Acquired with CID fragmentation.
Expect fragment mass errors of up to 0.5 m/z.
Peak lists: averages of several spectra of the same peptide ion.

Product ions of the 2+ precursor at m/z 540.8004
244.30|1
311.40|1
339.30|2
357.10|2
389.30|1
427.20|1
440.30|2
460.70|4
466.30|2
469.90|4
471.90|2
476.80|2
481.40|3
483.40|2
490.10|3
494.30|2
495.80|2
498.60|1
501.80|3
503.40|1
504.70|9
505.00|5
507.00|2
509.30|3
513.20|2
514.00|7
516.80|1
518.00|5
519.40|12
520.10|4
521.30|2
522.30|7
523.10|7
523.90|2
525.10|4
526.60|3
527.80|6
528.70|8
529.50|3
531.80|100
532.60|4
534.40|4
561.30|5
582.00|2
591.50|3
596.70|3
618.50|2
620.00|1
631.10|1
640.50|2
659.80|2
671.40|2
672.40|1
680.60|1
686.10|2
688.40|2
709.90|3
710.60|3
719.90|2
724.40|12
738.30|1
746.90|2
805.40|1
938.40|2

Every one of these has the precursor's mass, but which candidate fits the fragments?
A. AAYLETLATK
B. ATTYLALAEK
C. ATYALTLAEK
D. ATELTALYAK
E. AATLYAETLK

E = AATLYAETLK.

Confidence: very strong, 99%
Fragment assignments:
| m/z | ion |
|---|---|
| 531.80 | p-H2O²⁺ |
| 724.40 | y6 |
| 561.30 | y5 |
| 339.30 | b4-H2O |
| 938.40 | y8 |